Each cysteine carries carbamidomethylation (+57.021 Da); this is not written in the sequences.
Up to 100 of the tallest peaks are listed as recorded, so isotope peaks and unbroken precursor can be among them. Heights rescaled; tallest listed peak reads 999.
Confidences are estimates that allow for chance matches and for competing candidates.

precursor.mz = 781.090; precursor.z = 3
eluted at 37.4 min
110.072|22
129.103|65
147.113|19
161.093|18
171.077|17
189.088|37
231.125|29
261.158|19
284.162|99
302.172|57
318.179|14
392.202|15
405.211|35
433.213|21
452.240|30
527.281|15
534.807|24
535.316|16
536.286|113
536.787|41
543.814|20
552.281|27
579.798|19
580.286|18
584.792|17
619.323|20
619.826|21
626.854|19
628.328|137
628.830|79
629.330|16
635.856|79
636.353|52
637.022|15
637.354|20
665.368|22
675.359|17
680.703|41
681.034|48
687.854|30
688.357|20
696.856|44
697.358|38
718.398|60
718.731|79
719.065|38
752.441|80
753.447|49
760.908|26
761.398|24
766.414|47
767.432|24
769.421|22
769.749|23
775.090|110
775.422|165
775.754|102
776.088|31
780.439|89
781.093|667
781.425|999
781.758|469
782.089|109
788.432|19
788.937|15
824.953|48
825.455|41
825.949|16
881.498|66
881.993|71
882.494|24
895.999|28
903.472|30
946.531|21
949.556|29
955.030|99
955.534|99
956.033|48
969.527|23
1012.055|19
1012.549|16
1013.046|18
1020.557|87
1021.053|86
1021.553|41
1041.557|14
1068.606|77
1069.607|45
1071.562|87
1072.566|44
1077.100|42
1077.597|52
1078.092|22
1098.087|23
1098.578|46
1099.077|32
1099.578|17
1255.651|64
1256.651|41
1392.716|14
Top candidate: STLMFLKKHPSPAHTLFSGNK
Conf.: confident
Modified residues: none
Formula: C107H169N29O28S
Calculated mass: 2340.2413 Da
Organism: Homo sapiens
Observed mass: 2340.248 Da
Order not shown by the fragments: S1-T2, P12-A13
Explained peaks: prec 3+ M+1 781.425; prec 3+ 781.093; prec 3+ M+2 781.758; prec-H2O 3+ M+1 775.422; y12 2+ 628.328; y10 2+ 536.286; prec-H2O 3+ 775.090; prec 3+ M+3 782.089; prec-H2O 3+ M+2 775.754; y17 2+ M+1 955.534; y17 2+ 955.030; b3-H2O 284.162; y18 2+ 1020.557; y10 1071.562; y18 2+ M+1 1021.053; y19 3+ M+1 718.731; y12 2+ M+1 628.830; b11 2+ 635.856; b9-H2O 1068.606; y16 2+ M+1 881.993; y16 2+ 881.498; y1-H2O 129.103; y12 1255.651; y19 3+ 718.398; b3 302.172; b11 2+ M+1 636.353; y19 2+ M+1 1077.597; y17 2+ M+2 956.033; y15 2+ 824.953; y18 3+ M+1 681.034; y7 766.414; b9-H2O M+1 1069.607; y13 2+ 696.856; y10 M+1 1072.566; y19 2+ 1077.100; y18 3+ 680.703; y18 2+ M+2 1021.553; y15 2+ M+1 825.455; y12 M+1 1256.651; y10 2+ M+1 536.787; y13 2+ M+1 697.358; y19 3+ M+2 719.065; b2 189.088; y4 405.211; prec-H2O 3+ M+3 776.088; y8 903.472; y8 2+ 452.240; y13-H2O 2+ 687.854; b8 949.556; y5 552.281; y14 2+ 760.908; y16 2+ M+2 882.494; b9-H2O 2+ 534.807; b20 2+ 1098.087; imm(H) 110.072; y6 665.368; y19 2+ M+2 1078.092; y12-H2O 2+ M+1 619.826; b4 433.213; y12-H2O 2+ 619.323; b9 2+ 543.814; y13-H2O 2+ M+1 688.357; b11-H2O 2+ 626.854; b14 2+ 788.432; y11 2+ 579.798; y2 261.158; y1 147.113; a2 161.093; b5 580.286; b2-H2O 171.077; b6-H2O 675.359; y15 2+ M+2 825.949; y12 2+ M+2 629.330; b14 2+ M+1 788.937; y10-H2O 2+ 527.281; internal LMF 392.202; y3 318.179; y13 1392.716

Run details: Organism: Homo sapiens. The digesting enzyme was trypsin. Ions fragmented via HCD.